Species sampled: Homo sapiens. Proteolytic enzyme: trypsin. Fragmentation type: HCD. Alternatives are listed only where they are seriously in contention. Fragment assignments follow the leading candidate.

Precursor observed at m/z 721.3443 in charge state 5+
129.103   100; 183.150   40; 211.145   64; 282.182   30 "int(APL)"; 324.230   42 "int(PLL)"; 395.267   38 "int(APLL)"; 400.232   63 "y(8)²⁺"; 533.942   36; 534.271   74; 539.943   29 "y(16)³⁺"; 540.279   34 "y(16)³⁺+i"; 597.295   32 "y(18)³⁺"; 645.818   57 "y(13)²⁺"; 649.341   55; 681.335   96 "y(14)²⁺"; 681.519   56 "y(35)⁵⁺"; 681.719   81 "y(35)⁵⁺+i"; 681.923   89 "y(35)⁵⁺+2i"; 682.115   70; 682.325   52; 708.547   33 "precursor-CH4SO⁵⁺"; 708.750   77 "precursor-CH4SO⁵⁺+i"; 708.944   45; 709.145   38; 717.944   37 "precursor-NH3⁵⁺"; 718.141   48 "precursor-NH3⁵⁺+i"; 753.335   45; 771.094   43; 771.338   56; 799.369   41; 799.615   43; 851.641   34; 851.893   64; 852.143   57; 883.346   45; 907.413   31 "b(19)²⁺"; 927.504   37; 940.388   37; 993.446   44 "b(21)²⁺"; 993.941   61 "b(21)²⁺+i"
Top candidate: KAPLLASDSSSSGGSHSEDGDQKAASAM(+15.99)DAVSRGPGR
Confidence: 60%
Could also be: something else, 40%
Precursor neutral mass: 3601.685 Da